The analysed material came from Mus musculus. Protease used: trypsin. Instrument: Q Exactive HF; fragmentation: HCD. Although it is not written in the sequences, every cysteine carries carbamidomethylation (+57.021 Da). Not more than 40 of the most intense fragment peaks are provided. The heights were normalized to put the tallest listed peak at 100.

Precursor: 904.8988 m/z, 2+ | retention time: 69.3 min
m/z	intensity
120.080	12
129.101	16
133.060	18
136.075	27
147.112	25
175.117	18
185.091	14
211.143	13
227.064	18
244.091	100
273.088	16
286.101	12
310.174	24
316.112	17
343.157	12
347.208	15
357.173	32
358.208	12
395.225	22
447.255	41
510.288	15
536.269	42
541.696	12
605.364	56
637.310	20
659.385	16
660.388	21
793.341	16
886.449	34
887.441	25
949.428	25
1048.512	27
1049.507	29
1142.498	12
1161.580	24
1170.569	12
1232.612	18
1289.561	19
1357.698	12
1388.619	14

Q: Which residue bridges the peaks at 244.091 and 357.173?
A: The interval measures 113.082 and matches leucine or isoleucine (L/I), residue mass 113.084.

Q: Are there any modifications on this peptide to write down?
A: Yes, as follows: oxidation on M6.

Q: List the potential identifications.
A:
1. DQIYFM(+15.99)QTETPEYK (confidence 99%)

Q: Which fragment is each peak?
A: 147.112 -> y1 | 310.174 -> y2 | 536.269 -> y4 | 637.310 -> y5 | 1142.498 -> y9 | 1289.561 -> y10 | 244.091 -> b2 | 357.173 -> b3 | 129.101 -> y1-18 | 1388.619 -> y11-64 | 227.064 -> b2-17 | 120.080 -> immonium F | 136.075 -> immonium Y